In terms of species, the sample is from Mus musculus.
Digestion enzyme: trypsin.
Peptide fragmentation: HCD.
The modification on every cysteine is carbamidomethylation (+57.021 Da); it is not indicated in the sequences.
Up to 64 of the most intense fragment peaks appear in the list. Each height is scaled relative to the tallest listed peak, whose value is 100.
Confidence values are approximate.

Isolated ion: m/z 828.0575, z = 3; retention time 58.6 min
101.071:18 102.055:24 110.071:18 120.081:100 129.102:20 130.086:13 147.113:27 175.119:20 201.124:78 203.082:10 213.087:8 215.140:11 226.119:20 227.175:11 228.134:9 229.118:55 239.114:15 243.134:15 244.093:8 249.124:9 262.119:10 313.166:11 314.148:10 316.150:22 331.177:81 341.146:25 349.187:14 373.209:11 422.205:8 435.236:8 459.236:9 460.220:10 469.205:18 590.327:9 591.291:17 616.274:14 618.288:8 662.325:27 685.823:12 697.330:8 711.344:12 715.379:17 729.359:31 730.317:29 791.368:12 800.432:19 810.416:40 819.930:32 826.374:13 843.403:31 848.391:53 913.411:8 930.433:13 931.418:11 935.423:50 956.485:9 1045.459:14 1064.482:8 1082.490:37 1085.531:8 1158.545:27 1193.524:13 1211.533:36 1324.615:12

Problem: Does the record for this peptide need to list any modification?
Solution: Yes, the following: oxidation on W20.

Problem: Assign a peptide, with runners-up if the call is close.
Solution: DLSPQDQFNLIEFSGEANQW(ox)K, highly likely, 90%

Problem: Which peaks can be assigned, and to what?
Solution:
mz,ion
120.081,imm. F
331.177,y2-H2O
201.124,a2
229.118,b2
848.391,y7
935.423,y8
1082.490,y9
1211.533,y10
730.317,int(PQDQFN)
662.325,y5
147.113,y1
1158.545,b10
341.146,int(PQD)
102.055,imm. E
316.150,b3
226.119,int(PQ)
129.102,y1-H2O
469.205,int(PQDQ)
101.071,imm. Q
591.291,y4
243.134,int(IE)
616.274,int(PQDQF)
1045.459,b9
349.187,y2
130.086,y1-NH3
1193.524,y10-H2O
791.368,y6
1324.615,y11
931.418,b8
215.140,int(IE-CO)
227.175,int(LI)
460.220,y3-NH3
314.148,int(ANQ)
262.119,int(FN)
228.134,int(NL)
459.236,y3-H2O
244.093,int(QD)
1064.482,y9-H2O
913.411,b8-H2O

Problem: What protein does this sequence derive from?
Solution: Inter alpha-trypsin inhibitor, heavy chain 4 (Itih4, A6X935), residues 303 to 323.